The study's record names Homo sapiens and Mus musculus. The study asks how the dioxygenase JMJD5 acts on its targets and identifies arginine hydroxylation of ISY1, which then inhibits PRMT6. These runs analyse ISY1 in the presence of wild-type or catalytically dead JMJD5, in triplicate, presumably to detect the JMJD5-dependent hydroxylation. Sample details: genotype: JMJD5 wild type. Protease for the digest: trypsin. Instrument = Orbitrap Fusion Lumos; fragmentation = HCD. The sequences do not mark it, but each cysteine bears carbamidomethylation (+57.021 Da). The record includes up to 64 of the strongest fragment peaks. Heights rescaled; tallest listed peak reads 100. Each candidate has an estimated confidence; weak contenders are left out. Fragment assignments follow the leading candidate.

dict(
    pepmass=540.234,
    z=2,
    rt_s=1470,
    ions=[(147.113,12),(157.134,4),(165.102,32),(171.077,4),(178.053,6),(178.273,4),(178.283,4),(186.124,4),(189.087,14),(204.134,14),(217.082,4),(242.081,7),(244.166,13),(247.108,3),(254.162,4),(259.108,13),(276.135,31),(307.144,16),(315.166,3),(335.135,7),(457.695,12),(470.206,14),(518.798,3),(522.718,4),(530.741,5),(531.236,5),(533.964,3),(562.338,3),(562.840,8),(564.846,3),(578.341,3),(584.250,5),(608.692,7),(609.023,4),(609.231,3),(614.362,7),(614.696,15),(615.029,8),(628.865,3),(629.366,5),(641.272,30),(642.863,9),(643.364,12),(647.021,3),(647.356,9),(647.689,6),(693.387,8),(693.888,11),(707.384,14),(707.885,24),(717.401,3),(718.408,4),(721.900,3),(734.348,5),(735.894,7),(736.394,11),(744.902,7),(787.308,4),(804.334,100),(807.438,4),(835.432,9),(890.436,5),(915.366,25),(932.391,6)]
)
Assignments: 147.113 = y1 | 307.144 = y2 | 470.206 = y3 | 584.250 = y4 | 641.272 = y5 | 804.334 = y6 | 932.391 = y7 | 276.135 = b2 | 787.308 = y6-17 | 915.366 = y7-17 | 259.108 = b2-17 | 335.135 = internal YGN
Sequence: FQYGNYCK - very high, 99%
Chemical formula: C49H66N12O14S
Share of listed intensity explained: 41%
Neutral mass: 1078.453 Da